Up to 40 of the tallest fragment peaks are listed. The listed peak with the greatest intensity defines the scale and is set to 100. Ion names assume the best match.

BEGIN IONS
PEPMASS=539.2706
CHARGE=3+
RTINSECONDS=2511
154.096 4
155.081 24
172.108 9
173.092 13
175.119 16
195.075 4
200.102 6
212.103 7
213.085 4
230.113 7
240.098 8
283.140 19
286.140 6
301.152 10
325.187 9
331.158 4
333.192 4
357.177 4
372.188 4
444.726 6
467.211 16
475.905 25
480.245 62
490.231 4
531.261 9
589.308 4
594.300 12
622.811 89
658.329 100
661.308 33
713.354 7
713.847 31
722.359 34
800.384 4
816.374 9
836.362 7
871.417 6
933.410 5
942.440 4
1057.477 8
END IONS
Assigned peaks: 175.119 -> y1; 661.308 -> y6; 331.158 -> y6^2; 444.726 -> y8^2; 480.245 -> y9^2; 594.300 -> y11^2; 622.811 -> y12^2; 658.329 -> y13^2; 722.359 -> y14^2; 173.092 -> b2; 301.152 -> b3; 372.188 -> b4; 800.384 -> y7-NH3; 871.417 -> y8-NH3; 1057.477 -> y10-NH3; 713.354 -> y14-H2O^2; 713.847 -> y14-NH3^2; 155.081 -> b2-H2O; 283.140 -> b3-H2O; 172.108 -> QA-CO internal; 200.102 -> QA internal; 212.103 -> TQ-H2O internal; 230.113 -> TQ internal; 286.140 -> GID internal; 357.177 -> AGID internal
Interpretation: ATQAGIDAARPGATC[Carbamidomethyl]R (high)
Mods: carbamidomethylation on C15
Calculated monoisotopic mass: 1614.7896 Da
Mass error: +0.2 ppm
Matched intensity: 82%
Taxon: Ruegeria pomeroyi
Measured neutral mass: 1614.790 Da

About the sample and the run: Species in the dataset: Alteromonas macleodii and Ruegeria pomeroyi DSS-3. Recorded for this sample: strain: DSS-3; material: cells; medium: acetate. Digestion enzyme: trypsin. The mass spectrometer was Orbitrap Fusion.